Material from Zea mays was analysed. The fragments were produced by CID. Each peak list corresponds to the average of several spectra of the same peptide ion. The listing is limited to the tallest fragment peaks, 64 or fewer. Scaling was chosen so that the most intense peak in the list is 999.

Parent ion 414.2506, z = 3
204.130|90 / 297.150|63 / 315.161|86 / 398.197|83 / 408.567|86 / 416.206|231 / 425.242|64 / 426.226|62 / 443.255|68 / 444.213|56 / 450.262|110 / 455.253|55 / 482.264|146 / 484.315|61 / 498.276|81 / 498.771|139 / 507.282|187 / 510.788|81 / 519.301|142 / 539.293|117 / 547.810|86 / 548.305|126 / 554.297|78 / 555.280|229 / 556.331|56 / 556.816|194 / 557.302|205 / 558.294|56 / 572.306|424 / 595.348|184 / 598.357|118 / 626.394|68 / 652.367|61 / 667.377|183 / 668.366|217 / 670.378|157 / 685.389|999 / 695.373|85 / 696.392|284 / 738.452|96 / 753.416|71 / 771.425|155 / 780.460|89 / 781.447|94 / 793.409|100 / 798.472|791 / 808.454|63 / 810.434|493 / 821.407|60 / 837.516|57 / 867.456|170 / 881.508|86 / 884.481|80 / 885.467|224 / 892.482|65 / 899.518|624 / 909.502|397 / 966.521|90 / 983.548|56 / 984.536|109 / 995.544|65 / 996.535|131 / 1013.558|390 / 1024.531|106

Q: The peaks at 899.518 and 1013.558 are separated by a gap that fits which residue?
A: The gap is 114.040, which matches asparagine (N), residue mass 114.043.

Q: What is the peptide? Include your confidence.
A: KVNTLIRPDGK (secure)

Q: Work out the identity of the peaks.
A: [(685.39, "y6"), (798.47, "y7"), (899.52, "y8"), (572.31, "y5"), (1013.56, "y9"), (416.21, "y4"), (555.28, "y5-17"), (668.37, "y6-17"), (556.82, "y10^2"), (507.28, "y9^2"), (667.38, "y6-18"), (482.26, "IRPD internal"), (519.30, "b9^2"), (498.77, "y9-17^2"), (996.54, "y9-17"), (548.31, "y10-17^2"), (539.29, "b10-17^2"), (450.26, "y8^2"), (781.45, "y7-17"), (204.13, "y2"), (780.46, "y7-18"), (408.57, "precursor-17^3"), (315.16, "VNT internal"), (547.81, "b10^2"), (881.51, "y8-18"), (398.20, "y4-18"), (498.28, "y9-18^2"), (510.79, "b9-17^2"), (554.30, "y5-18"), (443.26, "b4"), (995.54, "y9-18"), (425.24, "b4-18"), (297.15, "VNT-18 internal"), (426.23, "b4-17"), (484.32, "TLIR internal"), (556.33, "b5")]